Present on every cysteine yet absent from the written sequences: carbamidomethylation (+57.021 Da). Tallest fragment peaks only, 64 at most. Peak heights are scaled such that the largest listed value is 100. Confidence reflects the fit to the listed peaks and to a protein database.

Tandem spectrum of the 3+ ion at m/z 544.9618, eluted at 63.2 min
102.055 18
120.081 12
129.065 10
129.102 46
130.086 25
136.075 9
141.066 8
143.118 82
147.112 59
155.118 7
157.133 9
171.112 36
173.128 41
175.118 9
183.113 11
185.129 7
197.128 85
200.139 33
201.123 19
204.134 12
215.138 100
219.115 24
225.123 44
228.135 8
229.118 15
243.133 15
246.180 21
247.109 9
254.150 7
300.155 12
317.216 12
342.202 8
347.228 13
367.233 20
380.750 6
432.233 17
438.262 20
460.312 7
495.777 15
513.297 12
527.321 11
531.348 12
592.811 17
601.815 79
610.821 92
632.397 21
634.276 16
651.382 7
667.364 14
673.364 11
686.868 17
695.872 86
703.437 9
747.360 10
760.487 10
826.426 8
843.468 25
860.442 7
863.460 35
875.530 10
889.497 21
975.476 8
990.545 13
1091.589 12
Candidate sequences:
1. ELGLETDDKTALTVK | high
PTMs: none; Molecular formula: C70H121N17O27; Calculated mass: 1631.8618 Da; Error: +1.1 ppm; Intensity explained: 65%; Cleavages seen: 13 of 14; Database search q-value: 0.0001
Fragment assignments:
102.055 18 a1
120.081 12 none
129.065 10 none
129.102 46 y1-H2O
130.086 25 y1-NH3
136.075 9 none
141.066 8 none
143.118 82 int(LG-CO)
147.112 59 y1
155.118 7 none
157.133 9 int(AL-CO)
171.112 36 int(LG)
173.128 41 int(TV-CO)
175.118 9 none
183.113 11 int(TV-H2O)
185.129 7 int(AL)
197.128 85 none
200.139 33 none
201.123 19 int(TV)
204.134 12 none
215.138 100 a2
219.115 24 none
225.123 44 b2-H2O
228.135 8 none
229.118 15 none
243.133 15 b2
246.180 21 y2
247.109 9 none
254.150 7 none
300.155 12 b3
317.216 12 none
342.202 8 none
347.228 13 y3
367.233 20 none
380.750 6 y7++
432.233 17 none
438.262 20 y8++
460.312 7 y4
495.777 15 y9++
513.297 12 none
527.321 11 none
531.348 12 y5
592.811 17 none
601.815 79 y11-H2O++
610.821 92 y11++
632.397 21 y6
634.276 16 none
651.382 7 none
667.364 14 y12++
673.364 11 none
686.868 17 y13-H2O++
695.872 86 y13++
703.437 9 none
747.360 10 none
760.487 10 y7
826.426 8 none
843.468 25 none
860.442 7 none
863.460 35 none
875.530 10 none
889.497 21 none
975.476 8 none
990.545 13 y9
1091.589 12 y10

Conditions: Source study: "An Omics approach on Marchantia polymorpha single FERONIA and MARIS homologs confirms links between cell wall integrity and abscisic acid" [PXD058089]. The sample was prepared from Marchantia polymorpha. The sample: run type: fraction series; material: thallus with rhizoids; pooled conditions: Tak-1, Tak-2, Mpfer-1, Mpmri-1; extract: strong cation exchange fractionation; fraction: SCX fraction 5. The digesting enzyme was trypsin. Instrument = Q Exactive Plus; fragmentation = HCD.